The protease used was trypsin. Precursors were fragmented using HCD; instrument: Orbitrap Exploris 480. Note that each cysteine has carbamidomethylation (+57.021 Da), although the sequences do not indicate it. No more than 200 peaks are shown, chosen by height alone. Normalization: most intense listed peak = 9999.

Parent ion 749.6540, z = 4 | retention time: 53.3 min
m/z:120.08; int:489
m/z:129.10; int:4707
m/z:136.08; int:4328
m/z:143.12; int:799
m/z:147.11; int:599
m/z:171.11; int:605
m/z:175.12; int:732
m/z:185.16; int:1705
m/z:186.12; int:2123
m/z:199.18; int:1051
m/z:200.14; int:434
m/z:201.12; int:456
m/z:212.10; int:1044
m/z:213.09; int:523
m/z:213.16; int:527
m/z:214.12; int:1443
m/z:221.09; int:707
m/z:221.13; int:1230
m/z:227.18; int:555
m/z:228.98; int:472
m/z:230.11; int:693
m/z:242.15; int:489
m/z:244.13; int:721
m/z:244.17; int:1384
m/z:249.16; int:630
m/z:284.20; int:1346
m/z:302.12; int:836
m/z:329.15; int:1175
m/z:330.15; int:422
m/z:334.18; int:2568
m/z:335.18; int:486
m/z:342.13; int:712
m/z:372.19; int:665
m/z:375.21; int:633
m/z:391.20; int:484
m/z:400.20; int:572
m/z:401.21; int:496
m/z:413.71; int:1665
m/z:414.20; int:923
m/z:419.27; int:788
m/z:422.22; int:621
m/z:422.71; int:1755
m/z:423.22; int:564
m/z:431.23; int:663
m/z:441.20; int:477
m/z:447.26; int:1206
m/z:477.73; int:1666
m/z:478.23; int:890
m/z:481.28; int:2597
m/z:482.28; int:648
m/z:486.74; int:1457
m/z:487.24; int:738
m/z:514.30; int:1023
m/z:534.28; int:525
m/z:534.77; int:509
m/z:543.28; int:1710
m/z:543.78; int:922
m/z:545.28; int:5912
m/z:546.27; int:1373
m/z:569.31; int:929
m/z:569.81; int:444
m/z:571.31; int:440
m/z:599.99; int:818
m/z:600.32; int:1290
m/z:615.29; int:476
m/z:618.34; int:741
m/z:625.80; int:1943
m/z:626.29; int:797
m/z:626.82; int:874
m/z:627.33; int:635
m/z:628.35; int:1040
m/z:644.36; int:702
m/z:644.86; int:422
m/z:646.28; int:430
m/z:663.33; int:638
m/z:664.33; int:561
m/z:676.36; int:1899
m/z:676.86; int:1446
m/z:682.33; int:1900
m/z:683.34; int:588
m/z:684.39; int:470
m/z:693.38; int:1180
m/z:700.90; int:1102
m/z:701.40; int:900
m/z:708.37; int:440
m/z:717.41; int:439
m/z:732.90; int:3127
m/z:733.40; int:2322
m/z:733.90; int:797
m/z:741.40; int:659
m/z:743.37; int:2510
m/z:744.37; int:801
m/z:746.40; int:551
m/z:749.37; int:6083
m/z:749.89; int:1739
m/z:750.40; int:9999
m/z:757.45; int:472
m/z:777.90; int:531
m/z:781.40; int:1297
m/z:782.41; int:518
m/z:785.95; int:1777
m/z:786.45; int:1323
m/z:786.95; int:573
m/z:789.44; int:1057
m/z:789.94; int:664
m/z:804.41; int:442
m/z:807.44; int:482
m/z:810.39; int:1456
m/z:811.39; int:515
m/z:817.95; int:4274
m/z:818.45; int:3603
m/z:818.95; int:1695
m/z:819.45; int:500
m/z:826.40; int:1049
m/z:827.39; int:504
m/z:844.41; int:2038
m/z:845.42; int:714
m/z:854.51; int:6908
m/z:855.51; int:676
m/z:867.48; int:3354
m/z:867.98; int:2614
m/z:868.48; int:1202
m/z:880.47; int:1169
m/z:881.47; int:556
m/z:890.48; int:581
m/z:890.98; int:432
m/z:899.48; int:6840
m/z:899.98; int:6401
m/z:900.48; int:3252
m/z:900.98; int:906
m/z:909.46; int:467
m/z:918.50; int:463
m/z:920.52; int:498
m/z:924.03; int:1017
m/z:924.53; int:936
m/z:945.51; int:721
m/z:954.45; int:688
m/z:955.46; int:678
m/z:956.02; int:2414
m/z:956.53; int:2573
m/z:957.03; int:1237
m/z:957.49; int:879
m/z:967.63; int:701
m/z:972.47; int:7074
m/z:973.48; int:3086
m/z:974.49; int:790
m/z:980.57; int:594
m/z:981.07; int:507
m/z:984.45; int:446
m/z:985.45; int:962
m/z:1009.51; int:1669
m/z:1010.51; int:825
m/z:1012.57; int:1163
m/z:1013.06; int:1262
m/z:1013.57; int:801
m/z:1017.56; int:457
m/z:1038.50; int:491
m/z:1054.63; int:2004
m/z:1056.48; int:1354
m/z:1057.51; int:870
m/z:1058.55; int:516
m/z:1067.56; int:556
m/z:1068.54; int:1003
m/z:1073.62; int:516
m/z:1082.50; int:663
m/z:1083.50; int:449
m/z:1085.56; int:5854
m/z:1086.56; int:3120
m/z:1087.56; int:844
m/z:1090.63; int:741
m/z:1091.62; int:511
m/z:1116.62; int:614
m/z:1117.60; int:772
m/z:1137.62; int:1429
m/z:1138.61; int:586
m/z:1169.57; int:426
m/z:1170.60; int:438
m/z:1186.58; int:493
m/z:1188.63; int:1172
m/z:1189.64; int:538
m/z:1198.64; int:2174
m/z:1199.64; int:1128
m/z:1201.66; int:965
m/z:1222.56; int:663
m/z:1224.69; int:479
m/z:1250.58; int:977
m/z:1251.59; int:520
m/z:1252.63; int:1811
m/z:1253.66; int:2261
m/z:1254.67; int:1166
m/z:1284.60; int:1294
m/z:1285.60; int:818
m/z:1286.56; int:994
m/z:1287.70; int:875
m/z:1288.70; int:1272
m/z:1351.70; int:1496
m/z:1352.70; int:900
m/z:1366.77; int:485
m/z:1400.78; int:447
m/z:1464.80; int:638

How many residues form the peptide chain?
Residue count: 28.

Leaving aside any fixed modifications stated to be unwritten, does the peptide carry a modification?
Yes, namely oxidation on M26.

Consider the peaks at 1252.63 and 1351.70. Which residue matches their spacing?
For a gap of 99.07, the match is valine (V), with residue mass 99.07.

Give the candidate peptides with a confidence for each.
KAGGSINDTQLIYGIIVDKEVVHPGM(ox)PK
P(correct): 98%

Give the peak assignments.
147.11 → y1
244.17 → y2
391.20 → y3
545.28 → y5
682.33 → y6
781.40 → y7
880.47 → y8
1009.51 → y9
569.31 → y10^2+
1252.63 → y11
626.82 → y11^2+
1351.70 → y12
676.36 → y12^2+
1464.80 → y13
732.90 → y13^2+
789.44 → y14^2+
817.95 → y15^2+
899.48 → y16^2+
599.99 → y16^3+
956.02 → y17^2+
1012.57 → y18^2+
200.14 → b2
401.21 → b5
743.37 → b8
372.19 → b8^2+
844.41 → b9
422.71 → b9^2+
972.47 → b10
486.74 → b10^2+
1085.56 → b11
543.28 → b11^2+
1198.64 → b12
129.10 → y1-H2O
481.28 → y5-CH4SO
618.34 → y6-CH4SO
945.51 → y9-CH4SO
1073.62 → y10-CH4SO
1188.63 → y11-CH4SO
644.36 → y12-CH4SO^2+
700.90 → y13-CH4SO^2+
785.95 → y15-CH4SO^2+
867.48 → y16-CH4SO^2+
890.48 → y16-H2O^2+
924.03 → y17-CH4SO^2+
980.57 → y18-CH4SO^2+
120.08 → b3-H2O^2+
413.71 → b9-H2O^2+
477.73 → b10-H2O^2+
1067.56 → b11-H2O
534.28 → b11-H2O^2+
534.77 → b11-NH3^2+
143.12 → int(GI-CO)
171.11 → int(GI)
185.16 → int(IV-CO)
199.18 → int(LI-CO)
201.12 → int(SI)
212.10 → int(TQ-H2O)
213.16 → int(IV)
221.09 → int(YG)
227.18 → int(LI)
230.11 → int(TQ)
242.15 → int(QL)
244.13 → int(DK)
284.20 → int(GII)
302.12 → int(PGM(ox))
334.18 → int(IYG)
447.26 → int(LIYG)
136.08 → immonium Y
335.18 → int(IYG) isotope
414.20 → b9-H2O^2+ isotope
423.22 → b9^2+ isotope
478.23 → b10-H2O^2+ isotope
482.28 → y5-CH4SO isotope
487.24 → b10^2+ isotope
543.78 → b11^2+ isotope
546.27 → y5 isotope
569.81 → y10^2+ isotope
600.32 → y16^3+ isotope
627.33 → y11^2+ isotope
644.86 → y12-CH4SO^2+ isotope
676.86 → y12^2+ isotope
683.34 → y6 isotope
701.40 → y13-CH4SO^2+ isotope
733.40 → y13^2+ isotope
733.90 → y13^2+ 2nd isotope
744.37 → b8 isotope
782.41 → y7 isotope
786.45 → y15-CH4SO^2+ isotope
786.95 → y15-CH4SO^2+ 2nd isotope
789.94 → y14^2+ isotope
818.45 → y15^2+ isotope
818.95 → y15^2+ 2nd isotope
819.45 → y15^2+ 3rd isotope
845.42 → b9 isotope
867.98 → y16-CH4SO^2+ isotope
868.48 → y16-CH4SO^2+ 2nd isotope
881.47 → y8 isotope
890.98 → y16-H2O^2+ isotope
899.98 → y16^2+ isotope
900.48 → y16^2+ 2nd isotope
900.98 → y16^2+ 3rd isotope
924.53 → y17-CH4SO^2+ isotope
956.53 → y17^2+ isotope
957.03 → y17^2+ 2nd isotope
973.48 → b10 isotope
974.49 → b10 2nd isotope
981.07 → y18-CH4SO^2+ isotope
1010.51 → y9 isotope
1013.06 → y18^2+ isotope
1013.57 → y18^2+ 2nd isotope
1086.56 → b11 isotope
1087.56 → b11 2nd isotope
1189.64 → y11-CH4SO isotope
1199.64 → b12 isotope
1352.70 → y12 isotope

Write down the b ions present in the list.
b2, b5, b8, b9, b10, b11 and b12.

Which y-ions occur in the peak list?
y1, y2, y3, y5, y6, y7, y8, y9, y10, y11, y12, y13, y14, y15, y16, y17 and y18.

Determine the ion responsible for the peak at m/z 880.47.
The identity of the m/z 880.47 peak is y8: the last 8 residues (VVHPGMPK), charge 1+.

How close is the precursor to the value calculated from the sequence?
By calculation the m/z is 749.6535, which means an error of +0.7 ppm.